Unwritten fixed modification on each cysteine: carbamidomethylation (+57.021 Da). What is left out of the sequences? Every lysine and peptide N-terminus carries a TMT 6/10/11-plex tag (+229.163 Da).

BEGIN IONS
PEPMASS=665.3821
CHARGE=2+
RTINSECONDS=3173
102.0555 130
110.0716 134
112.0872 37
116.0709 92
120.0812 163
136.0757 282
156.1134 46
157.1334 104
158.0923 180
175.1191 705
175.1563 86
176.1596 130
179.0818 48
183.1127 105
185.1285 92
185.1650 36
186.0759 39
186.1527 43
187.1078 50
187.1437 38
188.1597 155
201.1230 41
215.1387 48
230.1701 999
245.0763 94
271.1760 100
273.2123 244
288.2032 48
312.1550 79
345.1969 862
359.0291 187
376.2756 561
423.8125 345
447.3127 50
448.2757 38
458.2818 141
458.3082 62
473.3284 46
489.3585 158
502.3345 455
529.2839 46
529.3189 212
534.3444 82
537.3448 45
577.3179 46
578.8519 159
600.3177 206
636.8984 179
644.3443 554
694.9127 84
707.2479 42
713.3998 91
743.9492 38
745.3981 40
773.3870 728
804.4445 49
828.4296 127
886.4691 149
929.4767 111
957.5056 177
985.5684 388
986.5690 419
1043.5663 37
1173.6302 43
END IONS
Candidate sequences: {"DPSAIDTLLR": 0.99}
Elemental formula: C55[13C]4H101N14[15N]O19
Calculated mass: 1328.7503 Da
Precursor error: -0.5 ppm
Bonds covered: 8 of 9
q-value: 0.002
Taxon: Mus musculus
Observed mass: 1328.750 Da
Stretches of unproven order: P2-S3
Assignments: {"175.1191": "y1", "288.2032": "y2", "502.3345": "y4", "985.5684": "y9", "345.1969": "b1", "529.2839": "b3", "600.3177": "b4", "713.3998": "b5", "828.4296": "b6", "929.4767": "b7", "158.0923": "y1-NH3", "271.1760": "y2-NH3", "112.0872": "imm R-NH3", "230.1701": "whole tag", "986.5690": "y9 isotope"}

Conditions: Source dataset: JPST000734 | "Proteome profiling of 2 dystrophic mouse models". Sample organism: Mus musculus. Conditions of this sample: strain: C57BL/6 background; material: tibialis anterior muscle; health: mixed: healthy and Duchenne muscular dystrophy models; time: 16 weeks of age; multiplexed genotypes: wild type, mdx, mdx52 (3 mice each); fraction: IEF fraction 15. Protease used: trypsin. Run on Q Exactive, fragmented with HCD.